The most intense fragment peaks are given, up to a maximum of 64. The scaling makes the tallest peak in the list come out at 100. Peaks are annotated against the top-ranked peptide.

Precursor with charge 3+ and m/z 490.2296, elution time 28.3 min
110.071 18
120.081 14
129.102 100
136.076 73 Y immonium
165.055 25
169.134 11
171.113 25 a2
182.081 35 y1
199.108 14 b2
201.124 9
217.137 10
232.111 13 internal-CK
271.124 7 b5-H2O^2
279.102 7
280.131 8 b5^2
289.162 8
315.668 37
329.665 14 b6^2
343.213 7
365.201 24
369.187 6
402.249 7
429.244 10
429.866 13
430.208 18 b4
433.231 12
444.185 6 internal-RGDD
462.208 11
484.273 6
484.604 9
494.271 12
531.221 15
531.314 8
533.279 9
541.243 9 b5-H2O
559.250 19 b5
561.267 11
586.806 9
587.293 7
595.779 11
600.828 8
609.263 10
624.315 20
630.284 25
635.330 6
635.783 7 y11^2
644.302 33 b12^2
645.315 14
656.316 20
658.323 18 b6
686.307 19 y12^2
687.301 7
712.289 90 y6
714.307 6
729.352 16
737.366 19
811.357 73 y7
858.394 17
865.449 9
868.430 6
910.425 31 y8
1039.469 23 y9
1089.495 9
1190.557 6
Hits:
* PTCKEVVSRGDDY	99%
Modified residues: none
Calculated monoisotopic mass: 1467.6664 Da
Explained intensity: 46%
Cleavages seen: 7 of 12
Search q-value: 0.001
Neutral mass: 1467.667 Da
Order not shown by the fragments: C3-K4, S8-D12

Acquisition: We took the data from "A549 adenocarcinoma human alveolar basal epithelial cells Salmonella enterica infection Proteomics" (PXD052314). Species listed for the study: Escherichia coli and Homo sapiens. Sample conditions: strain: A549; material: cells. Protease digestion: not performed. Fragment spectra were generated by HCD and measured on Orbitrap Exploris 480.